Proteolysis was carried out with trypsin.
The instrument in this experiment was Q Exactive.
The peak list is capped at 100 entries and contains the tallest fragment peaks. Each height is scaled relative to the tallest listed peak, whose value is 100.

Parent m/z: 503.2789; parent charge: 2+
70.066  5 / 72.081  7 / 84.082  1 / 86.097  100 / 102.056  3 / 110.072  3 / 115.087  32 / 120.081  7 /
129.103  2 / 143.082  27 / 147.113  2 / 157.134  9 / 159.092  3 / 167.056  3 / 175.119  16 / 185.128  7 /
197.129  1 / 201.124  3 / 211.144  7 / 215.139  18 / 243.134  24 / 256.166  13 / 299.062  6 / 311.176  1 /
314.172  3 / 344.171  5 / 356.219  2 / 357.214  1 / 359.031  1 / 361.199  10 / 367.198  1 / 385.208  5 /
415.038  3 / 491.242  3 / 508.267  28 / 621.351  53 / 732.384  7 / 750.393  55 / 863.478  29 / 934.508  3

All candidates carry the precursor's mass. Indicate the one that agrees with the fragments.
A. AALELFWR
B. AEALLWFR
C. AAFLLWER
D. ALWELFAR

A, that is, AALELFWR.

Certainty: 0.99
Fragment assignments: 175.119 y1, 361.199 y2, 508.267 y3, 621.351 y4, 311.176 y4^2, 750.393 y5, 863.478 y6, 934.508 y7, 143.082 b2, 256.166 b3, 385.208 b4, 344.171 y2-NH3, 491.242 y3-NH3, 732.384 y5-H2O, 367.198 b4-H2O, 115.087 a2, 357.214 a4, 157.134 int(AL-CO), 185.128 int(AL), 215.139 int(LE-CO), 243.134 int(LE), 314.172 int(ALE), 356.219 int(LEL), 86.097 imm(L/I), 102.056 imm(E), 120.081 imm(F), 159.092 imm(W)